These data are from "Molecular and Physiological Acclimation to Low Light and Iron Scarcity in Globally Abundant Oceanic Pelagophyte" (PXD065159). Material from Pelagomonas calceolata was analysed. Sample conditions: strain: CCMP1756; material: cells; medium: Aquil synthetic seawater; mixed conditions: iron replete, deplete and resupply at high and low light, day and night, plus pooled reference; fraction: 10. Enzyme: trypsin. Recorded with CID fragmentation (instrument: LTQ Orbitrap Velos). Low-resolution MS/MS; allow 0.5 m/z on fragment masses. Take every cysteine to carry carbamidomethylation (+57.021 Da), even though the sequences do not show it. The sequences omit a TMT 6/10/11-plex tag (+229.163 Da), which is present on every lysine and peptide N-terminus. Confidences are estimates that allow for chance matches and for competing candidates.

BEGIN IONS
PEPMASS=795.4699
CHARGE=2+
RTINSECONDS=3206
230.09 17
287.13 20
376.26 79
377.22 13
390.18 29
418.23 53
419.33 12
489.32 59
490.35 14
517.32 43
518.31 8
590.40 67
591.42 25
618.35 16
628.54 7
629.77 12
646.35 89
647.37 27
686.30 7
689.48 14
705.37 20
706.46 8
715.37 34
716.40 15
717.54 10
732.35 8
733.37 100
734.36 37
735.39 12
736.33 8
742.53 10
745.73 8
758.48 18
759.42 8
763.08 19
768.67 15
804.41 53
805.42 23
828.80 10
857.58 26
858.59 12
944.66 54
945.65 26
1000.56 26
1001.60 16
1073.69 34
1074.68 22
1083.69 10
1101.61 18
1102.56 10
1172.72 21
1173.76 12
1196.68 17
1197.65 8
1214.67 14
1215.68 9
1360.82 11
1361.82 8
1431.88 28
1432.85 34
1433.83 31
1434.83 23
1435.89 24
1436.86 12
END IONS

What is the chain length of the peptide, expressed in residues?
Residue count: 11.

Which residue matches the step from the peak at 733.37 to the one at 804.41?
The step is 71.04; alanine (A) has residue mass 71.04 and matches it.

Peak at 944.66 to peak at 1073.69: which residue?
With a residue mass of 129.04, glutamate (E) matches the gap of 129.03.

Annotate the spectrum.
376.26: y1, 590.40: y3, 689.48: y4, 857.58: y6, 944.66: y7, 1073.69: y8, 1172.72: y9, 287.13: b1, 418.23: b2, 517.32: b3, 646.35: b4, 733.37: b5, 804.41: b6, 1000.56: b8, 1101.61: b9, 1214.67: b10, 628.54: b4-H2O, 715.37: b5-H2O, 1196.68: b10-H2O, 390.18: a2, 618.35: a4, 705.37: a5, 489.32: y2 or a3, 377.22: y1 isotope, 419.33: b2 isotope, 518.31: b3 isotope, 591.42: y3 isotope, 647.37: b4 isotope, 716.40: b5-H2O isotope, 734.36: b5 isotope, 805.42: b6 isotope, 858.59: y6 isotope, 945.65: y7 isotope, 1001.60: b8 isotope, 1074.68: y8 isotope, 1102.56: b9 isotope, 1173.76: y9 isotope, 1215.68: b10 isotope

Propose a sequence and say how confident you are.
GMVESAPVTIK - 99%